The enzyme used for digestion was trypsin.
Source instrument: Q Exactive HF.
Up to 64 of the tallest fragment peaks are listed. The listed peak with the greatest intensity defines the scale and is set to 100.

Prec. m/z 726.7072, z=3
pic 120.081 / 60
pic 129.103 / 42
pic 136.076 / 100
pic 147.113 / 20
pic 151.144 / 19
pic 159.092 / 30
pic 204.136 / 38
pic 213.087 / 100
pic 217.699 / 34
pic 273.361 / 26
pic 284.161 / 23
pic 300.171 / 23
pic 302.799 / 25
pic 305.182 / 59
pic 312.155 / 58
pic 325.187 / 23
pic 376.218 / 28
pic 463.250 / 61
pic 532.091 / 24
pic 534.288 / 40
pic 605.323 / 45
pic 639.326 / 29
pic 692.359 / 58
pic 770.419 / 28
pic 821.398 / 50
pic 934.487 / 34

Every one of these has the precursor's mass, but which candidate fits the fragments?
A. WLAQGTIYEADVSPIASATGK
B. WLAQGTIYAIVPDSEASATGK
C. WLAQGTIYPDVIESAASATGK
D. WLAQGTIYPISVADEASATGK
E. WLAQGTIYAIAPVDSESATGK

Answer: C

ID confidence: 0.99
Matched peaks: 129.103 = y1-H2O, 136.076 = immonium Y, 147.113 = y1, 159.092 = immonium W, 204.136 = y2, 213.087 = internal PD, 300.171 = b2, 305.182 = y3, 312.155 = internal PDV, 376.218 = y4, 463.250 = y5, 534.288 = y6, 605.323 = y7, 639.326 = b6-H2O, 692.359 = y8, 770.419 = b7, 821.398 = y9, 934.487 = y10